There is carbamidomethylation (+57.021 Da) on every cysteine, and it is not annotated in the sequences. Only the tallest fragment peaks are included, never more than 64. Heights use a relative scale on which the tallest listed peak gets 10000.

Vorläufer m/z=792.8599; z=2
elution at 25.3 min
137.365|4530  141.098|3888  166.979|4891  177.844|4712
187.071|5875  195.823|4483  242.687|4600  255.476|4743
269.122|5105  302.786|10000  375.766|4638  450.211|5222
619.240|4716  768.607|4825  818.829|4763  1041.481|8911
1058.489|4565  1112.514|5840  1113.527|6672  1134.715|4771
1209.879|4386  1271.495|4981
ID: DASQAASTEEYKER (confidence 0.60)
Observed mass: 1583.705 Da
Peak annotations:
187.07 b2
1041.48 y8
1112.51 y9
1113.53 y9 M+1

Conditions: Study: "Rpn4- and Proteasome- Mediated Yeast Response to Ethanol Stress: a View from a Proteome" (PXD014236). The sample was prepared from Saccharomyces cerevisiae. Baker's yeast strains (wild type, RPN4 deletion, and reduced-proteasome PRE1 promoter mutant) were exposed briefly to ethanol. The proteomes were compared to see how the ubiquitin-proteasome system and Rpn4 shape the ethanol stress response. Sample details: medium: YPD. Peptides were produced with trypsin as the protease. The data come from Q Exactive HF.